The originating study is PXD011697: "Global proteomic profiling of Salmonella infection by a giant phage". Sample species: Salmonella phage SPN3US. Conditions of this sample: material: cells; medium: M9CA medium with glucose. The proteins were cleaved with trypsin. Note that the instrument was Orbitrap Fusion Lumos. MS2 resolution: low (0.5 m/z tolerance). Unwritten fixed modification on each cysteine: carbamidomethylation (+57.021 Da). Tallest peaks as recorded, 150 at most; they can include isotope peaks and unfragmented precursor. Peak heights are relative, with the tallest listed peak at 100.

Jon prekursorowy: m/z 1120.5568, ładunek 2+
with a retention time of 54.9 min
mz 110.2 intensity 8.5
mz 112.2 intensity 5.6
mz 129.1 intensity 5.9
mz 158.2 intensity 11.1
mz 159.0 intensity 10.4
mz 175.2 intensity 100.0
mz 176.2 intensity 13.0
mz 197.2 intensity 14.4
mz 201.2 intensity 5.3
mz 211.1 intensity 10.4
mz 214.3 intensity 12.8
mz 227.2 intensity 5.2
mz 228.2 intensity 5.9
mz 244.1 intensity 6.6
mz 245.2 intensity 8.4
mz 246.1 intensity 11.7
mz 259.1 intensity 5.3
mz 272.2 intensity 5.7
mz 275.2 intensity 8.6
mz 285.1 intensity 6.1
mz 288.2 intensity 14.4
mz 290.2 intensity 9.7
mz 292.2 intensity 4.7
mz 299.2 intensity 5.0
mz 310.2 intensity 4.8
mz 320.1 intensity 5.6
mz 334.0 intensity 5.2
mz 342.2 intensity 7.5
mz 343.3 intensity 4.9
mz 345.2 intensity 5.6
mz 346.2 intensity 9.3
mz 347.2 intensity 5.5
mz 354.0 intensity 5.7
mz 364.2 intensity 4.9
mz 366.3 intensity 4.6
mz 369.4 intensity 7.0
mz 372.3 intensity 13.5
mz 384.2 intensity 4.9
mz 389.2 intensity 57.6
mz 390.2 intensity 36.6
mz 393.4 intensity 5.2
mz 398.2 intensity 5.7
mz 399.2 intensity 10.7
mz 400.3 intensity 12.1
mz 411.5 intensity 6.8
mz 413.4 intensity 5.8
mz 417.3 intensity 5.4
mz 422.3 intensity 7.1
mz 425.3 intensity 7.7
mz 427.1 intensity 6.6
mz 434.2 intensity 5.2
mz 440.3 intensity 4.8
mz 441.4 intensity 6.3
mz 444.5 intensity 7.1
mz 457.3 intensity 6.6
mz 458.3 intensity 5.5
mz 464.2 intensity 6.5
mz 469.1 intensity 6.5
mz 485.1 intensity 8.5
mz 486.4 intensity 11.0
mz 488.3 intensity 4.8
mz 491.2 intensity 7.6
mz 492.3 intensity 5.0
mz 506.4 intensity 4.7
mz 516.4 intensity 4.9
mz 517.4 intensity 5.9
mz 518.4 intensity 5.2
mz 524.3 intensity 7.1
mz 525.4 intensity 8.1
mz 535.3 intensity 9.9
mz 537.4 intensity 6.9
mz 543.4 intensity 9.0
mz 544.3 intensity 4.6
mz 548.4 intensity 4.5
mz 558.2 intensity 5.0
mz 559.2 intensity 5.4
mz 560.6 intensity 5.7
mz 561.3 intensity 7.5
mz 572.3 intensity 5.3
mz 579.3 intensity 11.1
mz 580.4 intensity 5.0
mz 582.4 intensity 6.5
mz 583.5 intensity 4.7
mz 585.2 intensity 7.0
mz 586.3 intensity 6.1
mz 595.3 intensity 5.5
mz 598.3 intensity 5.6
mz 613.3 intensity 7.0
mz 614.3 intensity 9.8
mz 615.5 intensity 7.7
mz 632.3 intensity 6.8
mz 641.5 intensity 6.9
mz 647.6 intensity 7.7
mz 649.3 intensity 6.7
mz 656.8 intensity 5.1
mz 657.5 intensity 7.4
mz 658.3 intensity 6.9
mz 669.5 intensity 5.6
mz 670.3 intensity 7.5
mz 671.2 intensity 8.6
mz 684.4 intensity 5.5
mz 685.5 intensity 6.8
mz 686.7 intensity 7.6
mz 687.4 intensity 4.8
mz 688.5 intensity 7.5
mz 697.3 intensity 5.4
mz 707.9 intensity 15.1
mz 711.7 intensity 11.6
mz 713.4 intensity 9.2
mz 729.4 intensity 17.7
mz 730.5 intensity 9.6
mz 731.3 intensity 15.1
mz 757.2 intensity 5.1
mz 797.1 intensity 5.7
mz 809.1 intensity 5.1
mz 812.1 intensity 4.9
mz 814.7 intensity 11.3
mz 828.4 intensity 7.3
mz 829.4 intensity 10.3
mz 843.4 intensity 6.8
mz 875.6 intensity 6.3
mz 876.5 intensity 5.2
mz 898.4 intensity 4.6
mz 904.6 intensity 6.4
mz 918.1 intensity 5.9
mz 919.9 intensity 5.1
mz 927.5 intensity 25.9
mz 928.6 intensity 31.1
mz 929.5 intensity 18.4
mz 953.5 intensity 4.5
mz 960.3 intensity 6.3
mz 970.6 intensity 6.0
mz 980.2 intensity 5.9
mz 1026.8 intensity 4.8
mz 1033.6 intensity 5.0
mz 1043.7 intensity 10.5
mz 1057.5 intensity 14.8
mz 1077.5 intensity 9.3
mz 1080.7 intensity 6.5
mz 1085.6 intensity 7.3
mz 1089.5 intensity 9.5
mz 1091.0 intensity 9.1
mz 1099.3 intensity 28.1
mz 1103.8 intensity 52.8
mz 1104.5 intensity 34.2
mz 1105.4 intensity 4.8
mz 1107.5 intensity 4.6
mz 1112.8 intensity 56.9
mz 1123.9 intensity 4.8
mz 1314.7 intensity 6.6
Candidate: GRGETLAFAGHTDVVPAGDVDR
Posterior probability: 99%
PTMs: none | Error: +0.4 ppm | Matched intensity: 24% | Order not fixed by the main ion series: G1-R2, G3-E4, T5-A7, F8-D13, G18-D19
Identified fragments: 110.2 [Imm-H] | 158.2 [y1-NH3] | 175.2 [y1] | 197.2 [b2-NH3] | 214.3 [b2] | 272.2 [y2-H2O] | 290.2 [y2] | 372.3 [a4 or y3-NH3] | 389.2 [y3] | 400.3 [b4] | 543.4 [y5-H2O] | 561.3 [y5] | 614.3 [b6 or y6-H2O] | 632.3 [y6] | 685.5 [b7] | 729.4 [y7] | 730.5 [y7 iso1] | 828.4 [y8] | 875.6 [a9] | 927.5 [y9]